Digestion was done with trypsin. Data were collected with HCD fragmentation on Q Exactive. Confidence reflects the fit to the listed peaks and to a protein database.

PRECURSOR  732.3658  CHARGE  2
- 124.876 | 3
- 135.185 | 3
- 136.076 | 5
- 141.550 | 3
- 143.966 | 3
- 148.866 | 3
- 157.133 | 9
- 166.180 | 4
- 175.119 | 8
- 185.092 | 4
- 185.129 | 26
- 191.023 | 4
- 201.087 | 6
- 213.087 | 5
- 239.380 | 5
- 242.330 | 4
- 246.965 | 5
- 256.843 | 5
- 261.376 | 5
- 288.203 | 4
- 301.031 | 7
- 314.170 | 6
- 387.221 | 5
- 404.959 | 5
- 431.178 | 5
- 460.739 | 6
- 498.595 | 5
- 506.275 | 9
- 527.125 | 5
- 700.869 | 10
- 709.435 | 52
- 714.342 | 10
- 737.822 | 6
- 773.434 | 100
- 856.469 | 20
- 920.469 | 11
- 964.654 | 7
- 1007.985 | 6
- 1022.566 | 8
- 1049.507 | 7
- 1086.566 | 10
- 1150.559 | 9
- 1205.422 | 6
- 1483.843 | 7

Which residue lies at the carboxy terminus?
Arginine, R.

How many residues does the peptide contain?
13 residues in total.

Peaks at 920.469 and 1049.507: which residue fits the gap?
The two peaks differ by 129.038; this matches glutamate (E), residue mass 129.043.

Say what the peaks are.
157.133: a2
175.119: y1
185.129: b2
201.087: internal AE
288.203: y2
314.170: b3
387.221: y7 2+
431.178: internal AETE
460.739: y8 2+
506.275: y4
709.435: y7-CH4SO
773.434: y7
856.469: y8-CH4SO
920.469: y8
1049.507: y9
1086.566: y10-CH4SO
1150.559: y10

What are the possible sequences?
- IAETEM(ox)PGLM(ox)ALR (firm)

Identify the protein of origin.
Adenosylhomocysteinase (ahcY, A0A2K8U432), residues 24 to 36.

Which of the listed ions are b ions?
b2 and b3.

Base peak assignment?
mz=773.434; ion=y7; description=the last 7 residues (PGLMALR), charge 1+

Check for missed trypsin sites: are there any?
No missed cleavages.